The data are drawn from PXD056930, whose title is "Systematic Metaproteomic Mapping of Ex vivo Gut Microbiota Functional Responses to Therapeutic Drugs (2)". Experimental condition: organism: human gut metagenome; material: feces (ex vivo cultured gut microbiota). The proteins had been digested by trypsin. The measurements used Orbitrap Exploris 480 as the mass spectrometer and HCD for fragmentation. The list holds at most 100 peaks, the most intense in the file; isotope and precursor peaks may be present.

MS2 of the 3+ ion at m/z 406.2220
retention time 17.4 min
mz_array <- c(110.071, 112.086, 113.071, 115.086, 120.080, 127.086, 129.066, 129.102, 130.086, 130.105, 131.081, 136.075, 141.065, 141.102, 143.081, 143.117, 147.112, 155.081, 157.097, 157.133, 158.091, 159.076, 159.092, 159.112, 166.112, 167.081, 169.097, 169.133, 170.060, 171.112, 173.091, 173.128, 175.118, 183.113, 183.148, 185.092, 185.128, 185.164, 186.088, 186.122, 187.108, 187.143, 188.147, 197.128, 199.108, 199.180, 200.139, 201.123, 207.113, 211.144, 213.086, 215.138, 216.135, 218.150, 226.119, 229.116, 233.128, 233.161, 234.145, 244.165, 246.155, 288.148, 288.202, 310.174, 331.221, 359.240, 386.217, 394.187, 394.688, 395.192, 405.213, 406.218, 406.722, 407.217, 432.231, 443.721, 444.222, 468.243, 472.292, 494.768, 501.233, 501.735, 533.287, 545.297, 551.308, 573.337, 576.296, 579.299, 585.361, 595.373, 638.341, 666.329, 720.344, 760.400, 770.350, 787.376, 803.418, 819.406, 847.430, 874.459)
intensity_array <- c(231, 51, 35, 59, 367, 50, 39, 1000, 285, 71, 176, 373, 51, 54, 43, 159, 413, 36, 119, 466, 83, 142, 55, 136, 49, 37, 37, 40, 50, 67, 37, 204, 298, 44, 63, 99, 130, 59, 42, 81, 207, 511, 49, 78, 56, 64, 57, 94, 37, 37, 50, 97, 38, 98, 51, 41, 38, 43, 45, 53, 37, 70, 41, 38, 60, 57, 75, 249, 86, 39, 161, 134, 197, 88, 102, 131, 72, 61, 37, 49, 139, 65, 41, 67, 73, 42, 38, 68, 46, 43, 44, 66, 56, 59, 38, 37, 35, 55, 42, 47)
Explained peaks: [(147.11, "y1+ +K"), (218.15, "y2+ +A"), (576.30, "y5+ +DKD"), (803.42, "y7+ +NL"), (874.46, "y8+ +A"), (185.13, "b2+ +AI"), (129.10, "y1-H2O+"), (130.09, "y1-NH3+"), (200.14, "y2-H2O+"), (201.12, "y2-NH3+"), (157.13, "a2+"), (244.17, "a3+"), (406.22, "precursor+++"), (130.11, "y1-H2O+ M+1")]
Call: AISAANLDKDAK
Confidence in the match: very strong, 99%
Molecular formula: C51H89N15O19; Monoisotopic mass: 1215.6459 Da; Mass error: -1.4 ppm; Matched intensity: 28%; Bond coverage: 6 of 11; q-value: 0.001; Neutral mass: 1215.644 Da; Order not fixed by the main ion series: A1-I2, S3-A4, N6-L7, D8-D10